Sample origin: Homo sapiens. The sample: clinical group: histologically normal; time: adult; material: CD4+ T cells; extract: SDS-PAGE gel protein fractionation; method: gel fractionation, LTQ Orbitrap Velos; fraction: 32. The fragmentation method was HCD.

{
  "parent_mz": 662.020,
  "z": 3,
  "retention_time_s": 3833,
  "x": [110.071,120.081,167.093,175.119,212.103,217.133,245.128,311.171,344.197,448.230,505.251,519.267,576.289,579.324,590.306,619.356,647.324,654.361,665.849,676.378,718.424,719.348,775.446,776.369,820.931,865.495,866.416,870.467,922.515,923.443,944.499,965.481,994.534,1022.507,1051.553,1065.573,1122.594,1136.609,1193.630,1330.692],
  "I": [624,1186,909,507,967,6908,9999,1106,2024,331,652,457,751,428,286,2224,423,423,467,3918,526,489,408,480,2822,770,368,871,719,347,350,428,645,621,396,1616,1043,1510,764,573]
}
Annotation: 579.324 y5; 676.378 y6 +P; 775.446 y7 +V; 922.515 y8 +F; 1051.553 y9 +E; 1122.594 y10 +A; 1193.630 y11 +A; 1330.692 y12 +H; 665.849 y12++; 820.931 y15++ +PNV; 870.467 y16++ +V; 245.128 b2 +PF; 344.197 b3 +V; 654.361 b6 +PNV; 217.133 a2; 212.103 int PN; 311.171 int VPN; 448.230 int PNVH; 519.267 int PNVHA; 590.306 int PNVHAA; 110.071 immonium H; 120.081 immonium F
Ranking: {"PFVPNVHAAEFVPSFLRG": "99%"}
Theoretical neutral mass: 1983.0367 Da
Share of listed intensity explained: 73%
Order taken from the database: P1-F2, P4-V6, S14-G18